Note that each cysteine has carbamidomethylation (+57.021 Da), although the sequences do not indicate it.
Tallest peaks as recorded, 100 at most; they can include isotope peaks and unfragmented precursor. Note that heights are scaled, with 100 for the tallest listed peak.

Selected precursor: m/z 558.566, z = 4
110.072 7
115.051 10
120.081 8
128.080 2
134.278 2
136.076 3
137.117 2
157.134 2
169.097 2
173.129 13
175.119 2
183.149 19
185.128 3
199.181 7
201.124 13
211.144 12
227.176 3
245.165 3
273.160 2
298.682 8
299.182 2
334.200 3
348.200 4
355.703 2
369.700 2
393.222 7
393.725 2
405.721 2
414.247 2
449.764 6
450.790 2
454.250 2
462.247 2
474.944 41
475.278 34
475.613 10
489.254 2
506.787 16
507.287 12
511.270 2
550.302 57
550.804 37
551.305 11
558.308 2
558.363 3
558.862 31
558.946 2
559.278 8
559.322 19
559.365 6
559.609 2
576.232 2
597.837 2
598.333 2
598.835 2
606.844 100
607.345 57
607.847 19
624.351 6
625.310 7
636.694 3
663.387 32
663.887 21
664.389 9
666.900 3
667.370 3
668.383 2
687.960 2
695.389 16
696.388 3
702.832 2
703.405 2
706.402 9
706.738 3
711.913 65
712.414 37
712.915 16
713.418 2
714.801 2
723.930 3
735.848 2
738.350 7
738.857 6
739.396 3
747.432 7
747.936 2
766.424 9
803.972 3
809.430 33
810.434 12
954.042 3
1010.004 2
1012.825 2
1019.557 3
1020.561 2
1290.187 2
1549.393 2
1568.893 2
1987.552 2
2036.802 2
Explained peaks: immonium H at 110.072, b1 at 115.051, immonium Y at 136.076, int LA-CO at 157.134, int AP at 169.097, int LS-CO at 173.129, y1 at 175.119, int PL-CO at 183.149, int LA at 185.128, int LL-CO at 199.181, int LS at 201.124, int PL at 211.144, int LL at 227.176, y3-H2O at 299.182, b6 2+ at 369.700, y7 2+ at 393.222, y7 2+ 13C at 393.725, y4 at 414.247, y8 2+ at 449.764, b4 at 462.247, y13 3+ at 474.944, y13 3+ 13C at 475.278, y13 3+ 13C2 at 475.613, y9 2+ at 506.787, y9 2+ 13C at 507.287, int PLHY at 511.270, y10 2+ at 550.302, y10 2+ 13C at 550.804, y10 2+ 13C2 at 551.305, y11-H2O 2+ at 597.837, y11-NH3 2+ at 598.333, y11-NH3 2+ 13C at 598.835, y11 2+ at 606.844, y11 2+ 13C at 607.345, y11 2+ 13C2 at 607.847, int PLHYL at 624.351, b5 at 625.310, y12 2+ at 663.387, y12 2+ 13C at 663.887, y12 2+ 13C2 at 664.389, b12 2+ at 667.370, int PLHYLA at 695.389, int PLHYLA 13C at 696.388, y13-NH3 2+ at 703.405, y19 3+ at 706.402, y19 3+ 13C at 706.738, y13 2+ at 711.913, y13 2+ 13C at 712.414, y13 2+ 13C2 at 712.915, y13 2+ 13C3 at 713.418, y14 2+ at 747.432, y14 2+ 13C at 747.936, y15 2+ at 803.972, b7 at 809.430, b7 13C at 810.434, y17 2+ at 954.042, b9 at 1019.557, b9 13C at 1020.561
Call: (carb)-APLHYLAPLLSNLSQRPAAR [99%]
Monoisotopic mass: 2230.2335 Da
Explained intensity: 82%
Bond coverage: 14 of 19
Protein's organism: Homo sapiens
Measured neutral mass: 2230.235 Da
Stretches of unproven order: P2-L3, S14-R16, P17-A19

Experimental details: Taxonomy: Homo sapiens. Recorded for this sample: material: cells; strain: 143B.TK- and its rho0 derivative (mixed); method: SILAC labelling, Q Exactive; silac mix: rho0 cells versus parental 143B.TK- cells. Enzymatic digestion was performed using trypsin. MS2 fragmentation method: HCD.